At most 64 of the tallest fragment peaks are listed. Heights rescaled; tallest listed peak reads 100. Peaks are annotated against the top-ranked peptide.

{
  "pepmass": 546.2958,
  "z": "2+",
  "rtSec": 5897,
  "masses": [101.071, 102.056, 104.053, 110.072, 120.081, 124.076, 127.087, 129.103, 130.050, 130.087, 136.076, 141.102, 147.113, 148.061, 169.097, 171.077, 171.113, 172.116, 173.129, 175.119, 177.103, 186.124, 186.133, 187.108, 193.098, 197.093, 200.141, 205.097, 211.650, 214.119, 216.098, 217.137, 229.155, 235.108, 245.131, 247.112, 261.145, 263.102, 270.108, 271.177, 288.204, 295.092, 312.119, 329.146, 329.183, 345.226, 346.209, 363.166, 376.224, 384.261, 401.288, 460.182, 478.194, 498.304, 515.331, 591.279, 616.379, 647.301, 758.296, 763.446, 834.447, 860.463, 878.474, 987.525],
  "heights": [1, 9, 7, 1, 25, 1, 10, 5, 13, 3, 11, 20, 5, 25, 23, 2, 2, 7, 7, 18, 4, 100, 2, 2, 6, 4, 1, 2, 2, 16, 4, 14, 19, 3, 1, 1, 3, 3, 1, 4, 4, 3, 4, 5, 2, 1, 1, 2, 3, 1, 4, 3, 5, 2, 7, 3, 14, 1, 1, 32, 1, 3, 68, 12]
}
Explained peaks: 175.119 -> y1, 288.204 -> y2, 401.288 -> y3, 515.331 -> y4, 616.379 -> y5, 763.446 -> y6, 878.474 -> y7, 214.119 -> b2, 329.146 -> b3, 271.177 -> y2-NH3, 384.261 -> y3-NH3, 498.304 -> y4-NH3, 860.463 -> y7-H2O, 197.093 -> b2-NH3, 312.119 -> b3-NH3, 186.124 -> a2, 216.098 -> internal TN, 235.108 -> internal DF-CO, 263.102 -> internal DF, 329.183 -> internal TNI, 363.166 -> internal FTN, 478.194 -> internal DFTN, 120.081 -> immonium F
Ranked matches:
#1 NVDFTNIIR: 99%
Modified residues: none
Formula: C48H78N14O15
Intensity explained: 58%
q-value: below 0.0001
Protein match: Tight junction protein 1 (TJP1, Q07157)
Protein positions: 472-480
Protein's organism: Homo sapiens

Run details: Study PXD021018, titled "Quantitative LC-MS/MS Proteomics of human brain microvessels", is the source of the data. Sampled organism(s): Homo sapiens. Sample details: material: brain microvessels; extract: tryptic peptides (FASP). The protease used was trypsin. Peptides were fragmented with HCD and the spectra were recorded on Q Exactive HF.